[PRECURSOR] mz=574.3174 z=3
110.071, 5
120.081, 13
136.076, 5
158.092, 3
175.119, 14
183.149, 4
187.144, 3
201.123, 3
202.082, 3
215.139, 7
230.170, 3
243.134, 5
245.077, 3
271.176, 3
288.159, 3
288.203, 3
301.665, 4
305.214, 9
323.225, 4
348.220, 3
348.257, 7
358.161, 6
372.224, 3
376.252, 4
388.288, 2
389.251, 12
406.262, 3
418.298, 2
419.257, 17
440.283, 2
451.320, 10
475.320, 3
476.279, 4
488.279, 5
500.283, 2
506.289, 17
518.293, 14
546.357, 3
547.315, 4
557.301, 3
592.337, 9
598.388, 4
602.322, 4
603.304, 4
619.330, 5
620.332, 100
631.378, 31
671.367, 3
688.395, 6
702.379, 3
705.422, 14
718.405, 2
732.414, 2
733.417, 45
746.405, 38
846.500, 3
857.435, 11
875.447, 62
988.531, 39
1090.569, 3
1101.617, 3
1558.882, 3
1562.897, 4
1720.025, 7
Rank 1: [TMTpro]-NSNILEDLETLR
Reliability: 99%
Mods: a TMTpro tag on the N-terminus; Theoretical neutral mass: 1719.9328 Da; From protein: Coatomer subunit delta (Arcn1, Q66H80); Organism: Rattus norvegicus; Observed mass: 1719.930 Da; Order not fixed by the main ion series: none
Ion assignments: 158.092 [y1-NH3]; 175.119 [y1]; 187.144 [internal TL-CO]; 202.082 [internal SN]; 215.139 [internal TL]; 243.134 [internal LE]; 245.077 [internal ED]; 271.176 [y2-NH3]; 288.203 [y2]; 305.214 [whole tag]; 358.161 [internal LED]; 372.224 [y3-NH3]; 389.251 [y3]; 419.257 [b1]; 488.279 [b2-H2O]; 500.283 [y4-H2O]; 506.289 [b2]; 518.293 [y4]; 592.337 [a3]; 602.322 [b3-H2O]; 603.304 [b3-NH3]; 620.332 [b3]; 631.378 [y5]; 705.422 [a4]; 733.417 [b4]; 746.405 [y6]; 846.500 [b5]; 857.435 [y7-H2O]; 875.447 [y7]; 988.531 [y8]; 1090.569 [b7]; 1101.617 [y9]

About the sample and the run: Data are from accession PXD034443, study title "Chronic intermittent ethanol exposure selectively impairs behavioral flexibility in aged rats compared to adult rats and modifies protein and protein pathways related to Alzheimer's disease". The sample was obtained from Rattus norvegicus. The sample: material: hippocampus; time: aged (70 weeks old at start); tmt mix: ethanol gavage and water gavage rats; fraction: 20. Cleaved with trypsin. Data were collected on Q Exactive HF.